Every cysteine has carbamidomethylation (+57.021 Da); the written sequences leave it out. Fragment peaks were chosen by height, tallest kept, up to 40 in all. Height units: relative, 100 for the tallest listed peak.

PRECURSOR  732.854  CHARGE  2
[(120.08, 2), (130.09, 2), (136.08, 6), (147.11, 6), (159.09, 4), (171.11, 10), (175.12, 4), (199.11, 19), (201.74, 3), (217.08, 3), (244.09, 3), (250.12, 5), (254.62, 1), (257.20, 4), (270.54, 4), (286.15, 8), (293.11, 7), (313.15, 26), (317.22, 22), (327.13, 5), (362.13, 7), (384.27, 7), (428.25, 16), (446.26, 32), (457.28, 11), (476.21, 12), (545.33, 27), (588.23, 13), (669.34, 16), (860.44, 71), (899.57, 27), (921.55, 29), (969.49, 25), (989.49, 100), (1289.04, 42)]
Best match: [Formyl]-GLNYEEWVEGLK - 85%
Mods: formylation on the N-terminus
Formula: C67H97N15O22
Calculated mass: 1463.6933 Da
Matched intensity: 64%
Precursor neutral mass: 1463.693 Da
Labelled peaks:
[(120.08, 2) (none), (130.09, 2) (y1-NH3), (136.08, 6) (immonium Y), (147.11, 6) (y1), (159.09, 4) (immonium W), (171.11, 10) (a2), (175.12, 4) (none), (199.11, 19) (b2), (201.74, 3) (none), (217.08, 3) (none), (244.09, 3) (none), (250.12, 5) (none), (254.62, 1) (none), (257.20, 4) (none), (270.54, 4) (none), (286.15, 8) (none), (293.11, 7) (int. YE), (313.15, 26) (b3), (317.22, 22) (y3), (327.13, 5) (none), (362.13, 7) (none), (384.27, 7) (none), (428.25, 16) (y4-H2O), (446.26, 32) (y4), (457.28, 11) (none), (476.21, 12) (b4), (545.33, 27) (y5), (588.23, 13) (b5-NH3), (669.34, 16) (none), (860.44, 71) (y7), (899.57, 27) (none), (921.55, 29) (none), (969.49, 25) (none), (989.49, 100) (y8), (1289.04, 42) (none)]

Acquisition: Origin (species): Chlamydomonas reinhardtii. The sample: material: cells, membrane-enriched pellet; treatment: control (UV-B blocked); time: 16 h; medium: High Salt Medium. The peptides come from proteins digested with trypsin. Tandem mass spectra were obtained on Q Exactive HF.